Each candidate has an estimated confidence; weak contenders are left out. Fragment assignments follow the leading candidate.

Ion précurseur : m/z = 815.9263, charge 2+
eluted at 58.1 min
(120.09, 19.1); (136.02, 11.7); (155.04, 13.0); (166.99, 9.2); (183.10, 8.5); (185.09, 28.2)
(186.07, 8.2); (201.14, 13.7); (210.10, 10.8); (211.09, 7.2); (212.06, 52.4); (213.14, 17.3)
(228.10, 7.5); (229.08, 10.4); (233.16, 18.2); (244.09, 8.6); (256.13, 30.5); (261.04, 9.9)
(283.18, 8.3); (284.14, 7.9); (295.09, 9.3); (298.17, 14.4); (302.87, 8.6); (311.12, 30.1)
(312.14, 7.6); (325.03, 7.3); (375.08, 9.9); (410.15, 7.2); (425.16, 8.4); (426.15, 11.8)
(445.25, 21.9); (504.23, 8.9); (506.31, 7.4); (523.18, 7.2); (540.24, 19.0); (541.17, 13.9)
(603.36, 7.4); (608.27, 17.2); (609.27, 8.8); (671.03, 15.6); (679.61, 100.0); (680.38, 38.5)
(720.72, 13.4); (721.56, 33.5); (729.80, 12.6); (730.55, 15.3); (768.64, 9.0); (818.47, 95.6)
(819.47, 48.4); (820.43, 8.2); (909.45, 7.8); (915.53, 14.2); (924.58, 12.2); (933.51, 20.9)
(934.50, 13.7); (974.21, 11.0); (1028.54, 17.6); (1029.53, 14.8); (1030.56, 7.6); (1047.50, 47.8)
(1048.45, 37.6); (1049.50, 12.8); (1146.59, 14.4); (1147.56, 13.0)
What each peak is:
y11 2+	679.61
y6	818.47
y6 isotope	819.47
y8	1047.50
y8 isotope	1048.45
y5	721.56
b3-H2O	256.13
y1	185.09
y3	445.25
y7	933.51
immonium F	120.09
y4	608.27
y2	298.17
y9	1146.59
y7 isotope	934.50
b2-H2O	155.04
y9 isotope	1147.56
y12 2+	729.80
immonium Y	136.02
y1-H2O	166.99
y4 isotope	609.27
Candidates:
  ATTPNVNDPIYFLR[Label:13C(6)15N(4)] (0.99)
PTMs: a heavy SILAC label on R14; Molecular formula: C68[13C]6H113N15[15N]4O22; Precursor mass error: -0.6 ppm; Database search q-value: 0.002; Order not shown by the fragments: A1-T2, P4-N5

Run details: Source species: Saccharomyces cerevisiae. The study asks whether the conserved aspartic protease Ddi1 helps repair DNA-protein crosslinks in budding yeast. Chromatin from yeast lacking WSS1 and DDI1, complemented with either wild-type DDI1 or the protease-dead ddi1-D220A and treated with hydroxyurea, was compared by SILAC proteomics. Sample conditions: material: chromatin fraction. Digestion: trypsin. The mass spectrometer used was Orbitrap Fusion, with HCD as the fragmentation method. Low-resolution MS/MS; allow 0.5 m/z on fragment masses.